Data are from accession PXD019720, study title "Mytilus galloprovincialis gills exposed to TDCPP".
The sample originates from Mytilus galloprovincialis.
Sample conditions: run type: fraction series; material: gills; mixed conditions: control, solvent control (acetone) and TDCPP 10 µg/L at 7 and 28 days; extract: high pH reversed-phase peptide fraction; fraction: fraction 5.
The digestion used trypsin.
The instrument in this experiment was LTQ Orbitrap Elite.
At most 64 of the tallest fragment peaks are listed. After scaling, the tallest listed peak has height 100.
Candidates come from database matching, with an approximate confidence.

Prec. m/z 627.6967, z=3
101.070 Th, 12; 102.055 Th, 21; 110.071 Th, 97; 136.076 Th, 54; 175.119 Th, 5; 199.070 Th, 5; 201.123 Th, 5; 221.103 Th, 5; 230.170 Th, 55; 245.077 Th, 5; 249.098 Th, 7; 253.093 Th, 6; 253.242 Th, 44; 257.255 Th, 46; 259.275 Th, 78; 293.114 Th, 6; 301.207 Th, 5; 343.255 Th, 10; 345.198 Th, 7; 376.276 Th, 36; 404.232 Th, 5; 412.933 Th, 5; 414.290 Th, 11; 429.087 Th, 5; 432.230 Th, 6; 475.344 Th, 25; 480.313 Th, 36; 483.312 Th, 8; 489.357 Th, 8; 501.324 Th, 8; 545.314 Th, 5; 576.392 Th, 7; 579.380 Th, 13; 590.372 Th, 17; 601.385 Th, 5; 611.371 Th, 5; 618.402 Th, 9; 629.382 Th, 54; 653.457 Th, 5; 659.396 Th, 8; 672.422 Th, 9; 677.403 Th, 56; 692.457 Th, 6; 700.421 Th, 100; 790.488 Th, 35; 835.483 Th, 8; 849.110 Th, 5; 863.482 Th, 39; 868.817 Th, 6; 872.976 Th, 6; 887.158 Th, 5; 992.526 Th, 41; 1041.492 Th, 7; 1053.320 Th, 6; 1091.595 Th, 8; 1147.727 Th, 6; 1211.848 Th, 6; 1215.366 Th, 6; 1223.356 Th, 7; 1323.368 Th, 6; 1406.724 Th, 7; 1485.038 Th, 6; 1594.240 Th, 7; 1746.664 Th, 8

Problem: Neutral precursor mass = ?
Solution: Taking the proton mass 1.00728 off the m/z and then multiplying by 3 gives 1880.068 Da.

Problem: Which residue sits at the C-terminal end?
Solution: Lysine (K)

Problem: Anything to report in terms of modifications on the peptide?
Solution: Yes. The peptide carries the following: a TMT 6/10/11-plex tag on the N-terminus and a TMT 6/10/11-plex tag on K13.

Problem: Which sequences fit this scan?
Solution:
#1 [TMT6plex]-AISQAYEVLSDVK[TMT6plex]: confident

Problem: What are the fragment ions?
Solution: {"700.42": "b5+", "677.40": "y4+", "230.17": "tag ion", "629.38": "b4+", "136.08": "imm Y", "992.53": "b7+", "863.48": "b6+", "376.28": "y1+", "790.49": "y5+", "475.34": "y2+", "102.06": "imm E", "590.37": "y3+", "101.07": "imm Q", "414.29": "b2+", "672.42": "a5+", "659.40": "y4-H2O+", "835.48": "a6+", "483.31": "b3-H2O+", "501.32": "b3+", "1091.60": "b8+", "293.11": "internal YE", "201.12": "internal IS", "301.21": "b1+", "611.37": "b4-H2O+", "601.39": "a4+"}

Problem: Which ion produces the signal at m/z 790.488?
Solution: Ion: y5+. m/z: 790.488. Corresponds to the last 5 residues (LSDVK), charge 1+.

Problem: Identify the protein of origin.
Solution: DnaJ homolog subfamily A member 1 (MGAL_10B072769, A0A8B6BTV6), residues 47 to 59.

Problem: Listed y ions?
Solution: y1, y2, y3, y4 and y5.

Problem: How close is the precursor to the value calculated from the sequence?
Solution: The m/z calculates to 627.6960, so the error is +1.2 ppm.